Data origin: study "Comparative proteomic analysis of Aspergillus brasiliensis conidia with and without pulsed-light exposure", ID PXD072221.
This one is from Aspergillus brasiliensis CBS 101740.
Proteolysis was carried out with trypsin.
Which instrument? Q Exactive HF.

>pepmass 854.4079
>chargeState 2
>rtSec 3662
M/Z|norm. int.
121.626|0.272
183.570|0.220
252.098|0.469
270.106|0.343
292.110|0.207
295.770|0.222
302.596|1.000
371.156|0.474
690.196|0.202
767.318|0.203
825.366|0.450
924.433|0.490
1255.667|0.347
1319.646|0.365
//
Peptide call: [Acetyl]-ASSTPANIVSDSELM[Oxidation]K [low]
Precursor neutral mass: 1706.801 Da
Fragment ions:
| m/z | ion |
|---|---|
| 924.433 | y8 |
| 371.156 | b4-H2O |
| 825.366 | y7 |
| 1319.646 | y12 |
| 270.106 | b3-H2O |